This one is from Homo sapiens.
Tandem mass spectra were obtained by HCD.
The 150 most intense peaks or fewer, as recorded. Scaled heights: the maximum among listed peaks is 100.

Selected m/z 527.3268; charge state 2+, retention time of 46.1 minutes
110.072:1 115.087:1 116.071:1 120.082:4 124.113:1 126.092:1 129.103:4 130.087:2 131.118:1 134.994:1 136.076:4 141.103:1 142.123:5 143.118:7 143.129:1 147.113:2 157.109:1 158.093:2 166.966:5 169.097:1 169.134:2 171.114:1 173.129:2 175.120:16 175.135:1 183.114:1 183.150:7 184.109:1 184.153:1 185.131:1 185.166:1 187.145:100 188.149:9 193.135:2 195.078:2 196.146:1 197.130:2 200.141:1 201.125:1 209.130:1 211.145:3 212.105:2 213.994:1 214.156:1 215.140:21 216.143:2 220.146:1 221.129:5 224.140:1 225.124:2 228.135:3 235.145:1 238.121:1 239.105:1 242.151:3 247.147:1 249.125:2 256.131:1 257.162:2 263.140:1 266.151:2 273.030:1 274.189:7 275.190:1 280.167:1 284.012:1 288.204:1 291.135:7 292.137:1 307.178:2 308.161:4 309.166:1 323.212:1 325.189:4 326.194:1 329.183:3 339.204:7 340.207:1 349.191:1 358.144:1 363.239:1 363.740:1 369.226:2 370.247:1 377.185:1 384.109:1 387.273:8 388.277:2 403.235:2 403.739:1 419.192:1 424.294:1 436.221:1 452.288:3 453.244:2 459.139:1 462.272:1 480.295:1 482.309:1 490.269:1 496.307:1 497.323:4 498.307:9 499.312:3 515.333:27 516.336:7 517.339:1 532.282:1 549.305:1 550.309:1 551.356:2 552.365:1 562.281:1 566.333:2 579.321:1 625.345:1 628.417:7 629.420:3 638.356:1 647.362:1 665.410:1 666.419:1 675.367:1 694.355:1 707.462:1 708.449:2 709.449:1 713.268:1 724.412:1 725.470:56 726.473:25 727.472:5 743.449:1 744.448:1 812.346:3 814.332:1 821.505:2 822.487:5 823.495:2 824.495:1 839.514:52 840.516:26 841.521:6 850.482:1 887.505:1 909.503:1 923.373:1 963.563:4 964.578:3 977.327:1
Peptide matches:
* TINPIQIVR (high, 99%)
Modifications: none | Elemental formula: C47H84N14O13 | Theoretical neutral mass: 1052.6342 Da | Precursor mass error: +4.6 ppm | Matched intensity: 78% | Protein match: Probable inactive serine protease 37 (PRSS37, A4D1T9) | Protein's organism: Homo sapiens | Precursor neutral mass: 1052.639 Da
Ion assignments: 157.109 y1-H2O+, 158.093 y1-NH3+, 175.120 y1+, 183.150 int(PI-CO), 184.109 int(NP-CO), 184.153 int(PI-CO) 13C, 187.145 a2+, 188.149 a2+ 13C, 197.130 b2-H2O+, 200.141 int(IN-CO), 211.145 int(PI), 212.105 int(NP), 214.156 int(IQ-CO), 215.140 b2+, 216.143 b2+ 13C, 228.135 int(IN), 242.151 int(IQ), 257.162 y2-NH3+, 274.189 y2+, 275.190 y2+ 13C, 325.189 int(INP), 326.194 int(INP) 13C, 329.183 b3+, 339.204 int(PIQ), 340.207 int(PIQ) 13C, 363.239 y6++, 363.740 y6++ 13C, 370.247 y3-NH3+, 387.273 y3+, 388.277 y3+ 13C, 452.288 int(PIQI), 497.323 y4-H2O+, 498.307 y4-NH3+, 499.312 y4-NH3+ 13C, 515.333 y4+, 516.336 y4+ 13C, 517.339 y4+ 13C2, 551.356 int(PIQIV), 628.417 y5+, 629.420 y5+ 13C, 708.449 y6-NH3+, 709.449 y6-NH3+ 13C, 725.470 y6+, 726.473 y6+ 13C, 727.472 y6+ 13C2, 822.487 y7-NH3+, 823.495 y7-NH3+ 13C, 824.495 y7-NH3+ 13C2, 839.514 y7+, 840.516 y7+ 13C, 841.521 y7+ 13C2